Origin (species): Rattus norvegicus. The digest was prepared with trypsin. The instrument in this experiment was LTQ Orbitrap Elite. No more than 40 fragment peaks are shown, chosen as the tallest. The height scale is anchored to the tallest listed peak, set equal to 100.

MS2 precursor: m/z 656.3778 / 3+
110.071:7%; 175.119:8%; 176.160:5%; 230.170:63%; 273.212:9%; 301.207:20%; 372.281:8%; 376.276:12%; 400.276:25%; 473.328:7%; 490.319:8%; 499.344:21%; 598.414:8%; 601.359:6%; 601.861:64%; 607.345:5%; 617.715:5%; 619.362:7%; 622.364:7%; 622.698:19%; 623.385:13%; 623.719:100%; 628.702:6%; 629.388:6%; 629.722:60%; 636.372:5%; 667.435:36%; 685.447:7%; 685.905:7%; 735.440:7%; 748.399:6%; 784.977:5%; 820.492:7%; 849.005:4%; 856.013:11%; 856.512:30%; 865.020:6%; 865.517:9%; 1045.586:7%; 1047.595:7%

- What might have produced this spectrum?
    (tmt)-AVVVS(ph)PK(tmt)EENK(tmt) - almost certain

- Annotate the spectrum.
  - 623.719: precursor-H3PO4^3
- 601.861: y6^2
- 230.170: whole tag
- 667.435: b5-H3PO4
- 400.276: b2
- 499.344: b3
- 301.207: b1
- 376.276: y1
- 273.212: a1
- 598.414: b4
- 490.319: y2
- 372.281: a2
- 735.440: y9-H3PO4^2
- 685.905: y8-H3PO4^2
- 619.362: y3
- 748.399: y4
- 784.977: y10-H3PO4^2
- 636.372: y7-H3PO4^2

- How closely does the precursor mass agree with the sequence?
  Calculation gives m/z 656.3776, hence an error of +0.4 ppm.

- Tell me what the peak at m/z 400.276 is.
  m/z 400.276 is b2: the first 2 residues (AV), charge 1+.